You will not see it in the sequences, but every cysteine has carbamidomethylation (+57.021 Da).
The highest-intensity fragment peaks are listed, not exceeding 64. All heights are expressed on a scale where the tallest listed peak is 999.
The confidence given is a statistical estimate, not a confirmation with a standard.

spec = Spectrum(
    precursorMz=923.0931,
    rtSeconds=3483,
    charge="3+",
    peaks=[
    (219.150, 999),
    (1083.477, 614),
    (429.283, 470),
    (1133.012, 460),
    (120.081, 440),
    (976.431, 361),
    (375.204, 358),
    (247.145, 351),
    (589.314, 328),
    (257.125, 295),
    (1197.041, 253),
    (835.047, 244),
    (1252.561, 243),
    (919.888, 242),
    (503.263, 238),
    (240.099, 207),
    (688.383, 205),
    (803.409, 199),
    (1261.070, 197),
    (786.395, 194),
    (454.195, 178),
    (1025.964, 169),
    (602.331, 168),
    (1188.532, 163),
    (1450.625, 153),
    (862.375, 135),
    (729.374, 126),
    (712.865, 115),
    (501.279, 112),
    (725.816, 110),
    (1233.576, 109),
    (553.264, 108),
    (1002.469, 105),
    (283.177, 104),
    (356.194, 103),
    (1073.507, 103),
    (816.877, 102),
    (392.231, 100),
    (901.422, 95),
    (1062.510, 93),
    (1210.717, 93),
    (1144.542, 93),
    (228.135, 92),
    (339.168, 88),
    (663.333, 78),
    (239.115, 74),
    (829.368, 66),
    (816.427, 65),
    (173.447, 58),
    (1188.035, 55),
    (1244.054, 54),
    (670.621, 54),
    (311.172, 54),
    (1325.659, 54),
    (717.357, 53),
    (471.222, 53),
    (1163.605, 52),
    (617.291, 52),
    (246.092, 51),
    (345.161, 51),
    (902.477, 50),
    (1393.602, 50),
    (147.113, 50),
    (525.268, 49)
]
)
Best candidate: FVQQVDVLDCLGCGNCVDVCPGKK [high, 99%]
Elemental formula: C115H187N33O38S4
Monoisotopic mass: 2766.2598 Da
Precursor error: -0.8 ppm
Matched intensity: 75%
Backbone bonds with an ion: 18 of 23
Marked peaks:
mz,ion
120.081,immonium F
147.113,y1+
219.150,a2+
228.135,internal VQ
247.145,b2+
257.125,internal QQ
283.177,internal PGK
356.194,internal VQQ
375.204,b3+
429.283,y4+
471.222,internal QQVD
503.263,b4+
589.314,y5+
602.331,b5+
617.291,y11++
688.383,y6+
717.357,b6+
725.816,y13++
803.409,y7+
816.427,b7+
862.375,y15++
902.477,y8+
919.888,y16++
976.431,y17++
1025.964,y18++
1062.510,y9+
1083.477,y19++
1133.012,y20++
1188.035,y21-H2O++
1188.532,y21-NH3++
1197.041,y21++
1233.576,y11+
1252.561,y22-NH3++
1261.070,y22++
1393.602,y12+
1450.625,y13+

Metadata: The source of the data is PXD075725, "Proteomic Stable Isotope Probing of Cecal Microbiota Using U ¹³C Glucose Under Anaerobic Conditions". Protein cleavage by trypsin. Mass spectrometer: Orbitrap Fusion Lumos. Fragmentation method: HCD.